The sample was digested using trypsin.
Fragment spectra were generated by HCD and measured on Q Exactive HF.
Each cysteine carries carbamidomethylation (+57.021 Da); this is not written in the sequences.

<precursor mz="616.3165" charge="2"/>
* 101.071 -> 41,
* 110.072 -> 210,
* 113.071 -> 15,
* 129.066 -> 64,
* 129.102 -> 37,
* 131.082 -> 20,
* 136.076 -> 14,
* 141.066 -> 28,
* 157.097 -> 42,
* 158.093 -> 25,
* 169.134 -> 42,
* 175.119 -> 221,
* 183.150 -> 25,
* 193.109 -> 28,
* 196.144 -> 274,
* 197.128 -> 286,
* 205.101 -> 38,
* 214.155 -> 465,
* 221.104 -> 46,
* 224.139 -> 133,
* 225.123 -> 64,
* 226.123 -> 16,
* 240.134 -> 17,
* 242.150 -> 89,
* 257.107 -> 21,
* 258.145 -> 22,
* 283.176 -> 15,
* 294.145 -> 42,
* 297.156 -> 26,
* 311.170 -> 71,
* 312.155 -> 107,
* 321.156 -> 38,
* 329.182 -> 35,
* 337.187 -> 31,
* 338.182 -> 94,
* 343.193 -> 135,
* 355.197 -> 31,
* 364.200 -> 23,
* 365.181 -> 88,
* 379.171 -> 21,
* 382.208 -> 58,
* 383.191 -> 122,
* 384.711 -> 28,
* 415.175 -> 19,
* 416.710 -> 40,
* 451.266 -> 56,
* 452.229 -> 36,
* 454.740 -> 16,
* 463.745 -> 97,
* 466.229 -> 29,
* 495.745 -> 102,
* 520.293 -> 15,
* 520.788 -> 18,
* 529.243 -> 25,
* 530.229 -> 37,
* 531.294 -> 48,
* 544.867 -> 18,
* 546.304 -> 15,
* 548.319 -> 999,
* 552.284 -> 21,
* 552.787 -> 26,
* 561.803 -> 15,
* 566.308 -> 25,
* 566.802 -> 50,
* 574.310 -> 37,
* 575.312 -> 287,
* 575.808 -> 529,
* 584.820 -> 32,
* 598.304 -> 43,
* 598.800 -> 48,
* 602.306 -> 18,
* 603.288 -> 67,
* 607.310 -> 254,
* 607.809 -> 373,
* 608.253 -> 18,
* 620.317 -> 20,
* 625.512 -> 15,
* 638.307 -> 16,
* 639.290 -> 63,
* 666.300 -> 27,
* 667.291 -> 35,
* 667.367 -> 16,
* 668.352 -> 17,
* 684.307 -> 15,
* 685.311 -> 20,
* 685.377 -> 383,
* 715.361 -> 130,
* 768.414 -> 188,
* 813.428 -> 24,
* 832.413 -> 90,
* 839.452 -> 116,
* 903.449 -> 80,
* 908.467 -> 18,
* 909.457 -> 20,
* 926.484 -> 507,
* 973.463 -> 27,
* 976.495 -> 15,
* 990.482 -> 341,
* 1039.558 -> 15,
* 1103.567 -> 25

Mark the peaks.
[(175.119, "y1 +R"), (338.182, "y2 +Y"), (451.266, "y3 +I"), (548.319, "y4 +P"), (685.377, "y5 +H"), (343.193, "y5++"), (832.413, "y6 +M[Oxidation]"), (416.710, "y6++"), (903.449, "y7 +A"), (452.229, "y7++"), (990.482, "y8 +S"), (495.745, "y8++"), (1103.567, "y9 +L"), (552.284, "y9++"), (242.150, "b2 +QL"), (329.182, "b3 +S"), (684.307, "b6 +AM[Oxidation]H"), (158.093, "y1-NH3"), (321.156, "y2-NH3"), (531.294, "y4-NH3"), (668.352, "y5-NH3"), (768.414, "y6-CH4SO"), (384.711, "y6-CH4SO++"), (839.452, "y7-CH4SO"), (926.484, "y8-CH4SO"), (973.463, "y8-NH3"), (463.745, "y8-CH4SO++"), (224.139, "b2-H2O"), (225.123, "b2-NH3"), (311.170, "b3-H2O"), (312.155, "b3-NH3"), (382.208, "b4-H2O"), (383.191, "b4-NH3"), (529.243, "b5-H2O"), (530.229, "b5-NH3"), (620.317, "b6-CH4SO"), (666.300, "b6-H2O"), (667.291, "b6-NH3"), (101.071, "a1"), (214.155, "a2"), (607.310, "precursor-H2O++"), (607.809, "precursor-NH3++"), (110.072, "imm H"), (136.076, "imm Y"), (552.787, "y9++ M+1")]

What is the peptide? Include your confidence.
#1 QLSAM[Oxidation]HPIYR 0.99